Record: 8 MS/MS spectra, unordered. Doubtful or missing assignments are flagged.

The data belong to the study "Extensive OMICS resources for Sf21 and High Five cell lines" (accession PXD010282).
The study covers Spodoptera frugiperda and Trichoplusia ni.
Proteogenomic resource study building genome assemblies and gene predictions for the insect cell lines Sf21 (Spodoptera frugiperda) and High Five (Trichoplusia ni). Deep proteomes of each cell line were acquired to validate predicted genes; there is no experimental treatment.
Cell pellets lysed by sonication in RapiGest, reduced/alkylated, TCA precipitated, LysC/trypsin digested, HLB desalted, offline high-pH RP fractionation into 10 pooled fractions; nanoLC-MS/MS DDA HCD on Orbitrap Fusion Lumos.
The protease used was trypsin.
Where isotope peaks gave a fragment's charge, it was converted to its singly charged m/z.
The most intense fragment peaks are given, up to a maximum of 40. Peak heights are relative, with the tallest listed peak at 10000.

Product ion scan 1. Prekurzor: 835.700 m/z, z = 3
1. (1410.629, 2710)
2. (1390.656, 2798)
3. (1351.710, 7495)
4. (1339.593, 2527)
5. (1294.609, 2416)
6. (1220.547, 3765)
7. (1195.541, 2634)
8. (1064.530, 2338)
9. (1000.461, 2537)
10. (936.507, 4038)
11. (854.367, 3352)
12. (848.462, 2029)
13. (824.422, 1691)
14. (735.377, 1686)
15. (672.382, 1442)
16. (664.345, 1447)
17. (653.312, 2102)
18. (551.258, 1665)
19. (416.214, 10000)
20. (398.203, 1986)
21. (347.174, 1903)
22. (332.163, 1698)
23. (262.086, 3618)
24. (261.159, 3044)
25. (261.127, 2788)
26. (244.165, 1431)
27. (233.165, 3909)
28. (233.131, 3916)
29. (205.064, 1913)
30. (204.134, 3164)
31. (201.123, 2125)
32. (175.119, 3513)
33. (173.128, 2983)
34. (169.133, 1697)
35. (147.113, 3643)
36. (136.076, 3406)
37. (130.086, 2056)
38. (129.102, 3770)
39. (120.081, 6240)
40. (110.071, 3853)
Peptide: FLAM(ox)DC(cam)EMVGIGYSGNDHMLAR with an M+2 precursor
Conf.: 30%
Other contenders: FLAMDC(cam)EM(ox)VGIGYSGNDHMLAR with an M+2 precursor, probability 30%
Same sequence; the site is what is uncertain.
Interpreted peaks, taking the likeliest candidate:
1. (1410.629, 2710) ?
2. (1390.656, 2798) y13
3. (1351.710, 7495) ?
4. (1339.593, 2527) ?
5. (1294.609, 2416) ?
6. (1220.547, 3765) y11
7. (1195.541, 2634) ?
8. (1064.530, 2338) ?
9. (1000.461, 2537) y9
10. (936.507, 4038) ?
11. (854.367, 3352) ?
12. (848.462, 2029) ?
13. (824.422, 1691) ?
14. (735.377, 1686) ?
15. (672.382, 1442) ?
16. (664.345, 1447) ?
17. (653.312, 2102) ?
18. (551.258, 1665) ?
19. (416.214, 10000) ?
20. (398.203, 1986) ?
21. (347.174, 1903) ?
22. (332.163, 1698) int(LAM(ox))
23. (262.086, 3618) ?
24. (261.159, 3044) b2
25. (261.127, 2788) ?
26. (244.165, 1431) ?
27. (233.165, 3909) a2
28. (233.131, 3916) ?
29. (205.064, 1913) ?
30. (204.134, 3164) ?
31. (201.123, 2125) ?
32. (175.119, 3513) y1
33. (173.128, 2983) ?
34. (169.133, 1697) ?
35. (147.113, 3643) ?
36. (136.076, 3406) immonium Y
37. (130.086, 2056) ?
38. (129.102, 3770) ?
39. (120.081, 6240) immonium F
40. (110.071, 3853) immonium H

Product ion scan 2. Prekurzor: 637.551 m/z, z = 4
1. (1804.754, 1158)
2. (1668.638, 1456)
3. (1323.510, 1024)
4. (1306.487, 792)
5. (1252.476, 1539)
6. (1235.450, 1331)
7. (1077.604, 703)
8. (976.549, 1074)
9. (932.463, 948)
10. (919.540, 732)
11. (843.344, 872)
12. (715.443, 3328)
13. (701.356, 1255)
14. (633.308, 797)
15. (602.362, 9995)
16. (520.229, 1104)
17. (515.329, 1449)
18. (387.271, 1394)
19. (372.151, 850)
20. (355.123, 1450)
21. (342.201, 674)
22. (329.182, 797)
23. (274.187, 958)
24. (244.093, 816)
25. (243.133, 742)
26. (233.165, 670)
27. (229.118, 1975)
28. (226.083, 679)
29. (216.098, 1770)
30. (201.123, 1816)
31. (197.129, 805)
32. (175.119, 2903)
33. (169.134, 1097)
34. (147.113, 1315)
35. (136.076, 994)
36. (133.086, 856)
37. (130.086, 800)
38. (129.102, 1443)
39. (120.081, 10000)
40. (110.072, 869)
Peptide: QDQIVDTNGAGDAFTGGFISQIVR and a calcium ion in place of two protons (+37.947 Da), position not fixed by the fragments
Conf.: 90%
Interpreted peaks:
1. (1804.754, 1158) ?
2. (1668.638, 1456) b17-NH3
3. (1323.510, 1024) b13
4. (1306.487, 792) b13-NH3
5. (1252.476, 1539) b12
6. (1235.450, 1331) b12-NH3
7. (1077.604, 703) y10
8. (976.549, 1074) y9
9. (932.463, 948) ?
10. (919.540, 732) y8
11. (843.344, 872) ?
12. (715.443, 3328) y6
13. (701.356, 1255) ?
14. (633.308, 797) ?
15. (602.362, 9995) y5
16. (520.229, 1104) ?
17. (515.329, 1449) y4
18. (387.271, 1394) y3
19. (372.151, 850) b3
20. (355.123, 1450) b3-NH3
21. (342.201, 674) ?
22. (329.182, 797) int(ISQ)
23. (274.187, 958) y2
24. (244.093, 816) b2
25. (243.133, 742) ?
26. (233.165, 670) ?
27. (229.118, 1975) ?
28. (226.083, 679) b2-H2O
29. (216.098, 1770) a2
30. (201.123, 1816) int(IS)
31. (197.129, 805) ?
32. (175.119, 2903) y1
33. (169.134, 1097) ?
34. (147.113, 1315) ?
35. (136.076, 994) ?
36. (133.086, 856) ?
37. (130.086, 800) ?
38. (129.102, 1443) ?
39. (120.081, 10000) immonium F
40. (110.072, 869) ?

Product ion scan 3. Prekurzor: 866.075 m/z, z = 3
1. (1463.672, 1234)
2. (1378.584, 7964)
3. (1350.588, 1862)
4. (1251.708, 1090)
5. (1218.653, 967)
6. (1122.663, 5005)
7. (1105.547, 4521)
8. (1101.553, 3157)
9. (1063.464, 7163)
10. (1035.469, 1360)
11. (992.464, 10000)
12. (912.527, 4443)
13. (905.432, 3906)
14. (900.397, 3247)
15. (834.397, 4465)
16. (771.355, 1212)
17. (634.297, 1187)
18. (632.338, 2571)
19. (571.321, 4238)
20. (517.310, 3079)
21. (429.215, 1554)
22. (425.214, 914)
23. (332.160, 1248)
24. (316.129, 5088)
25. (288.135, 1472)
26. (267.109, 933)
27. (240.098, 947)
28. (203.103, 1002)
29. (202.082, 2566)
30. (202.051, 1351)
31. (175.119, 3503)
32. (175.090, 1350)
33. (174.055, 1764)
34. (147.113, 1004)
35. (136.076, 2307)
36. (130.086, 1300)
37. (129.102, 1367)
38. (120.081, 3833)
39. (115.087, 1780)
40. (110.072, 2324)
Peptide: TTFFHHEYPW(diox)ILSASDDQTIR
Conf.: 90%
Molecular formula: C118H166N30O37; Explained intensity: 69%
Interpreted peaks:
1. (1463.672, 1234) ?
2. (1378.584, 7964) b10
3. (1350.588, 1862) a10
4. (1251.708, 1090) ?
5. (1218.653, 967) ?
6. (1122.663, 5005) ?
7. (1105.547, 4521) y10
8. (1101.553, 3157) ?
9. (1063.464, 7163) b8
10. (1035.469, 1360) a8
11. (992.464, 10000) y9
12. (912.527, 4443) ?
13. (905.432, 3906) y8
14. (900.397, 3247) b7
15. (834.397, 4465) y7
16. (771.355, 1212) b6
17. (634.297, 1187) b5
18. (632.338, 2571) y5
19. (571.321, 4238) ?
20. (517.310, 3079) y4
21. (429.215, 1554) int(PW(diox)I)
22. (425.214, 914) ?
23. (332.160, 1248) b3-H2O
24. (316.129, 5088) int(PW(diox))
25. (288.135, 1472) int(PW(diox)-CO)
26. (267.109, 933) int(HE)
27. (240.098, 947) ?
28. (203.103, 1002) b2
29. (202.082, 2566) ?
30. (202.051, 1351) ?
31. (175.119, 3503) y1
32. (175.090, 1350) ?
33. (174.055, 1764) ?
34. (147.113, 1004) ?
35. (136.076, 2307) immonium Y
36. (130.086, 1300) ?
37. (129.102, 1367) ?
38. (120.081, 3833) immonium F
39. (115.087, 1780) ?
40. (110.072, 2324) immonium H

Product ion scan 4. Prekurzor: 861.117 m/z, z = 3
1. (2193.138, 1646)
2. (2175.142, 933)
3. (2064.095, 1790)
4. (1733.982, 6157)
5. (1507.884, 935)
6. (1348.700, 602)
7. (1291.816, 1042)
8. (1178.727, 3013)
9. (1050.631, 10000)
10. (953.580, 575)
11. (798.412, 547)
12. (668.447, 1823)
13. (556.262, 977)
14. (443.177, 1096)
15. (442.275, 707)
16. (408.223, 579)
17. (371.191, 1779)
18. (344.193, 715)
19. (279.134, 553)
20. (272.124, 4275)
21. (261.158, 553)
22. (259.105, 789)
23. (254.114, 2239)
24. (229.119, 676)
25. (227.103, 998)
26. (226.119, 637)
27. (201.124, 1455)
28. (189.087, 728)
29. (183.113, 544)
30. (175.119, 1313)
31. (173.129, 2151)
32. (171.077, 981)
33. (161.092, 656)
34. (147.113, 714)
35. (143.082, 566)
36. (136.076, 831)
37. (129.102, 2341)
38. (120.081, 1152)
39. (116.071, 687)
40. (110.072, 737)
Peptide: STTVETNDPESEIKPGLDLLGPIR
Conf.: 99%
Molecular formula: C111H185N29O41; Explained intensity: 76%
Interpreted peaks:
1. (2193.138, 1646) y20
2. (2175.142, 933) y20-H2O
3. (2064.095, 1790) y19
4. (1733.982, 6157) y16
5. (1507.884, 935) y14
6. (1348.700, 602) ?
7. (1291.816, 1042) y12
8. (1178.727, 3013) y11
9. (1050.631, 10000) y10
10. (953.580, 575) y9
11. (798.412, 547) ?
12. (668.447, 1823) y6
13. (556.262, 977) int(PESEI)
14. (443.177, 1096) int(PESE)
15. (442.275, 707) y4
16. (408.223, 579) ?
17. (371.191, 1779) b4-H2O
18. (344.193, 715) ?
19. (279.134, 553) ?
20. (272.124, 4275) b3-H2O
21. (261.158, 553) ?
22. (259.105, 789) ?
23. (254.114, 2239) ?
24. (229.119, 676) int(VE)
25. (227.103, 998) int(PE)
26. (226.119, 637) ?
27. (201.124, 1455) int(TV)
28. (189.087, 728) b2
29. (183.113, 544) int(TV-H2O)
30. (175.119, 1313) y1
31. (173.129, 2151) int(TV-CO)
32. (171.077, 981) b2-H2O
33. (161.092, 656) a2
34. (147.113, 714) ?
35. (143.082, 566) ?
36. (136.076, 831) ?
37. (129.102, 2341) ?
38. (120.081, 1152) ?
39. (116.071, 687) ?
40. (110.072, 737) ?

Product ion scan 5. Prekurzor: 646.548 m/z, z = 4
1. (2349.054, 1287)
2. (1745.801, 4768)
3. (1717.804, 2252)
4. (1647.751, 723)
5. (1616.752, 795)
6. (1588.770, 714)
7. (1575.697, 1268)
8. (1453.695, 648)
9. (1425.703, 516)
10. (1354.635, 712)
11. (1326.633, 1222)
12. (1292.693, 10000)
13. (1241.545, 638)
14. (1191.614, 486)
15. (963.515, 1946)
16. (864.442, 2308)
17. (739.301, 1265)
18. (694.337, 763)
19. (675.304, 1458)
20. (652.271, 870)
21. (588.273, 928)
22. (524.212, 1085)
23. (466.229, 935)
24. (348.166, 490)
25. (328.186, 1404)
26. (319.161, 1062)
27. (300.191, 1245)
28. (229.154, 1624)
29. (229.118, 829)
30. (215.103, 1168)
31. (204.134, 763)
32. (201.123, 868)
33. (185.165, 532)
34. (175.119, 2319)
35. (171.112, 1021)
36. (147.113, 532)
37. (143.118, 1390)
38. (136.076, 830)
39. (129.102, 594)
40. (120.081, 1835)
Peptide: VASTENGIIFGNIVYEVSGASM(ox)DR and a calcium ion in place of two protons (+37.947 Da), position not fixed by the fragments
Conf.: 40%
Interpreted peaks:
1. (2349.054, 1287) y22-CH4SO
2. (1745.801, 4768) b16
3. (1717.804, 2252) a16
4. (1647.751, 723) ?
5. (1616.752, 795) b15
6. (1588.770, 714) a15
7. (1575.697, 1268) ?
8. (1453.695, 648) b14
9. (1425.703, 516) a14
10. (1354.635, 712) b13
11. (1326.633, 1222) a13
12. (1292.693, 10000) ?
13. (1241.545, 638) b12
14. (1191.614, 486) ?
15. (963.515, 1946) ?
16. (864.442, 2308) ?
17. (739.301, 1265) y7
18. (694.337, 763) ?
19. (675.304, 1458) y7-CH4SO
20. (652.271, 870) y6
21. (588.273, 928) y6-CH4SO
22. (524.212, 1085) y4
23. (466.229, 935) ?
24. (348.166, 490) ?
25. (328.186, 1404) ?
26. (319.161, 1062) ?
27. (300.191, 1245) ?
28. (229.154, 1624) ?
29. (229.118, 829) ?
30. (215.103, 1168) ?
31. (204.134, 763) ?
32. (201.123, 868) ?
33. (185.165, 532) ?
34. (175.119, 2319) y1
35. (171.112, 1021) b2
36. (147.113, 532) ?
37. (143.118, 1390) a2
38. (136.076, 830) immonium Y
39. (129.102, 594) ?
40. (120.081, 1835) immonium F

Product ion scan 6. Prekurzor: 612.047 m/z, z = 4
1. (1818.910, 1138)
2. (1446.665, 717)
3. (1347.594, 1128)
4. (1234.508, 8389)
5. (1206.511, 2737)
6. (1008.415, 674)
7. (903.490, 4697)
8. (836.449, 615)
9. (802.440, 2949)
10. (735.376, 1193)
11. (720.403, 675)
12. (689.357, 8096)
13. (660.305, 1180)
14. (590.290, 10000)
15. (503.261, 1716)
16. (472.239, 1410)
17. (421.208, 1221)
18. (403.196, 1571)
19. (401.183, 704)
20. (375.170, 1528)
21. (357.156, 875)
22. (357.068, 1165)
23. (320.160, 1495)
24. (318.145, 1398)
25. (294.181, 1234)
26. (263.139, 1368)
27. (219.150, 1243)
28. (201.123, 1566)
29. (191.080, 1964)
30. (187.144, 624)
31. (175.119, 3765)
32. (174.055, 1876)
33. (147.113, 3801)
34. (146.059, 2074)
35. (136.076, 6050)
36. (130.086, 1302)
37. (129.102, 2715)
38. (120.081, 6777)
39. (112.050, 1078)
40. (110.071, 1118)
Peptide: C(cam)TLIPGDGVGPELVYSVQEVFK + a calcium ion in place of two protons (+37.947 Da) (site open)
Conf.: 40%
Interpreted peaks:
1. (1818.910, 1138) ?
2. (1446.665, 717) b14
3. (1347.594, 1128) b13
4. (1234.508, 8389) b12
5. (1206.511, 2737) a12
6. (1008.415, 674) b10
7. (903.490, 4697) ?
8. (836.449, 615) y7
9. (802.440, 2949) ?
10. (735.376, 1193) ?
11. (720.403, 675) ?
12. (689.357, 8096) ?
13. (660.305, 1180) ?
14. (590.290, 10000) ?
15. (503.261, 1716) ?
16. (472.239, 1410) ?
17. (421.208, 1221) ?
18. (403.196, 1571) ?
19. (401.183, 704) ?
20. (375.170, 1528) b3
21. (357.156, 875) b3-H2O
22. (357.068, 1165) ?
23. (320.160, 1495) ?
24. (318.145, 1398) ?
25. (294.181, 1234) y2
26. (263.139, 1368) ?
27. (219.150, 1243) ?
28. (201.123, 1566) ?
29. (191.080, 1964) ?
30. (187.144, 624) ?
31. (175.119, 3765) ?
32. (174.055, 1876) ?
33. (147.113, 3801) y1
34. (146.059, 2074) ?
35. (136.076, 6050) immonium Y
36. (130.086, 1302) y1-NH3
37. (129.102, 2715) y1-H2O
38. (120.081, 6777) immonium F
39. (112.050, 1078) ?
40. (110.071, 1118) ?

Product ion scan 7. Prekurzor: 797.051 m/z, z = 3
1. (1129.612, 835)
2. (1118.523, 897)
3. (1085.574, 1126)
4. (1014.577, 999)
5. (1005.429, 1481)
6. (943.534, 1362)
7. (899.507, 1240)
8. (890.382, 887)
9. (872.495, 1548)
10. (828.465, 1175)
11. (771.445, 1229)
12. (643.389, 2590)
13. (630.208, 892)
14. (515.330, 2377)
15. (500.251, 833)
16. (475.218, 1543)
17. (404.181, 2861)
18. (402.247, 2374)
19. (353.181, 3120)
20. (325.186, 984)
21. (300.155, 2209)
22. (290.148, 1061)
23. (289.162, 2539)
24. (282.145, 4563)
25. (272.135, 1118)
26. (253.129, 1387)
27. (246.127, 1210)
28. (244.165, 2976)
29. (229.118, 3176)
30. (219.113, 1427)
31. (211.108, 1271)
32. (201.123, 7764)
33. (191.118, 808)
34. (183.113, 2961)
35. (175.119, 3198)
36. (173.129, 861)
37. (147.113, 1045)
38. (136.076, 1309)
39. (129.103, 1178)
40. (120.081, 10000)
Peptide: EVAAFAQFGSDLDAATQQLLNR, carrying an aluminium ion in place of three protons (+23.958 Da) at an undetermined site
Conf.: 90%
Interpreted peaks:
1. (1129.612, 835) ?
2. (1118.523, 897) ?
3. (1085.574, 1126) ?
4. (1014.577, 999) y9
5. (1005.429, 1481) ?
6. (943.534, 1362) y8
7. (899.507, 1240) ?
8. (890.382, 887) ?
9. (872.495, 1548) y7
10. (828.465, 1175) ?
11. (771.445, 1229) y6
12. (643.389, 2590) y5
13. (630.208, 892) ?
14. (515.330, 2377) y4
15. (500.251, 833) b5-H2O
16. (475.218, 1543) ?
17. (404.181, 2861) ?
18. (402.247, 2374) y3
19. (353.181, 3120) b4-H2O
20. (325.186, 984) ?
21. (300.155, 2209) b3
22. (290.148, 1061) int(AAF)
23. (289.162, 2539) y2
24. (282.145, 4563) b3-H2O
25. (272.135, 1118) y2-NH3
26. (253.129, 1387) ?
27. (246.127, 1210) ?
28. (244.165, 2976) ?
29. (229.118, 3176) b2
30. (219.113, 1427) int(AF)
31. (211.108, 1271) b2-H2O
32. (201.123, 7764) a2
33. (191.118, 808) int(AF-CO)
34. (183.113, 2961) ?
35. (175.119, 3198) y1
36. (173.129, 861) ?
37. (147.113, 1045) ?
38. (136.076, 1309) ?
39. (129.103, 1178) ?
40. (120.081, 10000) immonium F

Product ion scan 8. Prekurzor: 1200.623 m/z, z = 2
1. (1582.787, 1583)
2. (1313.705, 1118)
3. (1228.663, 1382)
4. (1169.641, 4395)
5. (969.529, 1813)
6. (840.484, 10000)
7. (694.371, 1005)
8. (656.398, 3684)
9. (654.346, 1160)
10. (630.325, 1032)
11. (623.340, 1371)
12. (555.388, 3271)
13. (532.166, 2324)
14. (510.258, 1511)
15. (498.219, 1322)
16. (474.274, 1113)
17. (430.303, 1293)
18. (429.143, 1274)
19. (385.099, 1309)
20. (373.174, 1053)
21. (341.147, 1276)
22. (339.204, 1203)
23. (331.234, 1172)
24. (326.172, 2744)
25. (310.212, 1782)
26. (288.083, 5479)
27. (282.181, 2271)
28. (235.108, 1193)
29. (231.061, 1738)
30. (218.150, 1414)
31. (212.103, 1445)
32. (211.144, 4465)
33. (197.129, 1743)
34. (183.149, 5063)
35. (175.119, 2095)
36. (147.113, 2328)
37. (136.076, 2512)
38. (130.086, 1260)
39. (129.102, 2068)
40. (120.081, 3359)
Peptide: DDGLPIAGYQSISLEPSPEVLAK with an M+1 precursor
Conf.: 99%
Molecular formula: C107H171N25O37; Explained intensity: 67%
Interpreted peaks:
1. (1582.787, 1583) ?
2. (1313.705, 1118) ?
3. (1228.663, 1382) ?
4. (1169.641, 4395) y11
5. (969.529, 1813) y9
6. (840.484, 10000) y8
7. (694.371, 1005) ?
8. (656.398, 3684) y6
9. (654.346, 1160) ?
10. (630.325, 1032) int(PIAGYQ)
11. (623.340, 1371) int(PSPEVL)
12. (555.388, 3271) ?
13. (532.166, 2324) ?
14. (510.258, 1511) int(PSPEV)
15. (498.219, 1322) b5
16. (474.274, 1113) ?
17. (430.303, 1293) y4
18. (429.143, 1274) ?
19. (385.099, 1309) ?
20. (373.174, 1053) ?
21. (341.147, 1276) ?
22. (339.204, 1203) int(PIAG)
23. (331.234, 1172) y3
24. (326.172, 2744) int(PEV)
25. (310.212, 1782) ?
26. (288.083, 5479) b3
27. (282.181, 2271) int(PIA)
28. (235.108, 1193) ?
29. (231.061, 1738) b2
30. (218.150, 1414) y2
31. (212.103, 1445) ?
32. (211.144, 4465) int(LP)
33. (197.129, 1743) ?
34. (183.149, 5063) int(LP-CO)
35. (175.119, 2095) ?
36. (147.113, 2328) y1
37. (136.076, 2512) immonium Y
38. (130.086, 1260) y1-NH3
39. (129.102, 2068) y1-H2O
40. (120.081, 3359) ?